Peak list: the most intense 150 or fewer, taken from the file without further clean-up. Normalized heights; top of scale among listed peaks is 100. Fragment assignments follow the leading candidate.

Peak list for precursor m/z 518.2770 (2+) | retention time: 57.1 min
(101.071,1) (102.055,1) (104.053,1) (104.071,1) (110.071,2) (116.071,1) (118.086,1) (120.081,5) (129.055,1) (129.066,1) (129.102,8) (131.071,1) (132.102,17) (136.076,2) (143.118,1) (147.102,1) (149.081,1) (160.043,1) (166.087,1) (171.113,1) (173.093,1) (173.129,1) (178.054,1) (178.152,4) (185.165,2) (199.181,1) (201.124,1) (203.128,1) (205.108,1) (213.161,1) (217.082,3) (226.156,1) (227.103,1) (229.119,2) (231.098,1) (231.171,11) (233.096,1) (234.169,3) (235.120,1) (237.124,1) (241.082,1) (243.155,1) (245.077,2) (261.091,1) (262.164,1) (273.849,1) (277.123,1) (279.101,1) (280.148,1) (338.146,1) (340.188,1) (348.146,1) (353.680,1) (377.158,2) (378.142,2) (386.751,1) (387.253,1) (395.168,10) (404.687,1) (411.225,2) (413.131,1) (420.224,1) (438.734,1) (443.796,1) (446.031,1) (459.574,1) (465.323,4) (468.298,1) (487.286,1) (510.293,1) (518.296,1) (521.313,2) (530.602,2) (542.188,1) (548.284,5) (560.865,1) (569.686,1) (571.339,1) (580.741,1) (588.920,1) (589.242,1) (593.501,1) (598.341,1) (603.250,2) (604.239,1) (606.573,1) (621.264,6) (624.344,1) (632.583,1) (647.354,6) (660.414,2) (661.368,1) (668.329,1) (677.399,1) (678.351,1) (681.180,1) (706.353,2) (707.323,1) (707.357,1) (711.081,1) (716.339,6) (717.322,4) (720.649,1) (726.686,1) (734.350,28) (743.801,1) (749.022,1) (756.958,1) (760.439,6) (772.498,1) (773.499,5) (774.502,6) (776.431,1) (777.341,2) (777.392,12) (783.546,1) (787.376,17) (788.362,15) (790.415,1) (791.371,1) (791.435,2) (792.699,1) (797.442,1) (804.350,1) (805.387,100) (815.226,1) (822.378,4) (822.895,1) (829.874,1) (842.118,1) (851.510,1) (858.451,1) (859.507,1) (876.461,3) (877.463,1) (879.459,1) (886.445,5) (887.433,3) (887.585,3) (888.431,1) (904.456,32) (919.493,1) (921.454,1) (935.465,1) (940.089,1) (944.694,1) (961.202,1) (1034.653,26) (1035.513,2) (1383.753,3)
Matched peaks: 101.071 [a1+] | 102.055 [E immonium] | 110.071 [H immonium] | 132.102 [y1+] | 143.118 [int(AV-CO)] | 171.113 [int(AV)] | 213.161 [y2-H2O+] | 227.103 [int(PE)] | 231.171 [y2+] | 235.120 [int(HP)] | 241.082 [b2-NH3+] | 340.188 [int(PEL)] | 377.158 [b3-H2O+] | 378.142 [b3-NH3+] | 395.168 [b3+] | 411.225 [int(PELA)] | 510.293 [int(PELAV)] | 603.250 [b5-H2O+] | 604.239 [b5-NH3+] | 621.264 [b5+] | 706.353 [a6+] | 707.357 [a6+ isotope] | 716.339 [b6-H2O+] | 717.322 [b6-NH3+] | 734.350 [b6+] | 760.439 [y7-H2O+] | 777.392 [a7+] | 787.376 [b7-H2O+] | 788.362 [b7-NH3+] | 805.387 [b7+] | 876.461 [a8+] | 877.463 [a8+ isotope] | 886.445 [b8-H2O+] | 887.433 [b8-NH3+] | 888.431 [b8-NH3+ isotope] | 904.456 [b8+]
Sequence: QEHPELAVL - 99%
Mods: none
Monoisotopic mass: 1034.5397 Da
Intensity explained: 61%
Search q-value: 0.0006
Organism: Homo sapiens

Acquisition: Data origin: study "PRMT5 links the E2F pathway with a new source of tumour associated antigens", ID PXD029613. This sample is of Homo sapiens origin. HLA class I complexes immunoprecipitated with W6/32 antibody, eluted with acetic acid, peptides separated on ProSwift RP-1S into two pooled fractions (even/odd), label-free, Orbitrap Fusion Lumos. Recorded for this sample: strain: HCT116; material: colon cancer cells. The spectra come from peptides that were not subjected to protease digestion. Spectrometer: Orbitrap Fusion Lumos.